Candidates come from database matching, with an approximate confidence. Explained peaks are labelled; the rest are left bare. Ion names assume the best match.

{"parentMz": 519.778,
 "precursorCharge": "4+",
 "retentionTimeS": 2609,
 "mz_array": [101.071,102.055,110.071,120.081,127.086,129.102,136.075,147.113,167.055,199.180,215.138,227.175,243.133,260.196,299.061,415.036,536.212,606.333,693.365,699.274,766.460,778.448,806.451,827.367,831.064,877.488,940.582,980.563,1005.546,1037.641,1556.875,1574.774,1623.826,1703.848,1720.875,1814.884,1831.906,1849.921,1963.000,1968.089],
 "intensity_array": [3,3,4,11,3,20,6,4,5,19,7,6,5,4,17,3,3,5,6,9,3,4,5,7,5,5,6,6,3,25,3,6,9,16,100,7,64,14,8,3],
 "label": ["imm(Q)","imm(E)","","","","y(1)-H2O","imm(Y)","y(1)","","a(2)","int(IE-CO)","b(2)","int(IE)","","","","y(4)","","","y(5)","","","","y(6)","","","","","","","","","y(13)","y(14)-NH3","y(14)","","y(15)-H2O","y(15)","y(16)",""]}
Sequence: IIEPSLRQLAQKYNC(+57.02)DK
Match confidence: very high, 99%
Competing matches: n/a
Modifications: carbamidomethylation on C15; Chemical formula: C90H150N26O28S; Intensity explained: 69%; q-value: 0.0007; Protein: Ubiquitin-ribosomal protein eL40 fusion protein (Uba52, P62984); Order not shown by the fragments: S5-Q11, N14-D16

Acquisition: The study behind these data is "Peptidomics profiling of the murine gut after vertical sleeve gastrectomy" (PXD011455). Sample origin: Mus musculus. Conditions of this sample: extract: 80% acetonitrile supernatant, HLB solid phase extraction, reduced and alkylated peptides. No protease was added before measurement. Spectrometer: Q Exactive.